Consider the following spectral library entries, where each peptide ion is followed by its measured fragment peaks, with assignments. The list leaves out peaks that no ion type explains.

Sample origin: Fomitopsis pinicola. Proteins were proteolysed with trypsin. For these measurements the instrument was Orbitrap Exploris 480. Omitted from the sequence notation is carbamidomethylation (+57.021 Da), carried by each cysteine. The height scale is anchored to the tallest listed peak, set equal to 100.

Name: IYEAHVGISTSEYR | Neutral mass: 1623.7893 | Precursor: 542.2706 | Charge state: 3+
# mass/charge	Relative intensity (%)	annotation
136.076	67	imm(Y)
175.119	15	y(1)
209.104	17	internal-AH
209.140	8	internal-HV-CO
237.134	11	internal-HV
249.160	35	a(2)
277.158	9	b(2)
308.171	9	internal-AHV
338.145	24	internal-EAH
338.189	17	y(2)
437.216	11	internal-EAHV
467.224	9	y(3)
501.211	13	internal-YEAH
554.257	17	y(4)
574.790	12	y(10) 2+
614.290	8	b(5)
655.304	14	y(5)
674.818	8	y(12) 2+
742.336	34	y(6)
756.367	17	y(13) 2+
912.442	100	y(8)
1011.505	40	y(9)
Match probability: 99%

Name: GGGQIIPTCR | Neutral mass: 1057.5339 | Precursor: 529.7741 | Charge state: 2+
# mass/charge	Relative intensity (%)	annotation
172.072	8	b(3)
175.119	8	y(1)
186.087	23	internal-GQ
214.155	2	internal-QI-CO
242.150	2	internal-QI
243.109	5	internal-GGQ
272.136	3	a(4)
282.116	3	b(4)-H2O
283.104	2	b(4)-NH3
299.171	3	internal-GQI
300.130	22	b(4)
318.123	3	y(2)-NH3
335.151	2	y(2)
385.220	9	a(5)
395.206	1	b(5)-H2O
396.188	10	b(5)-NH3
413.214	14	b(5)
419.171	1	y(3)-NH3
435.237	1	y(7)-H2O 2+
498.303	3	a(6)
509.273	2	b(6)-NH3
515.240	3	y(4)-H2O
516.224	8	y(4)-NH3
526.299	1	b(6)
533.250	100	y(4)
629.311	3	y(5)-NH3
646.333	47	y(5)
759.417	33	y(6)
Match probability: 99%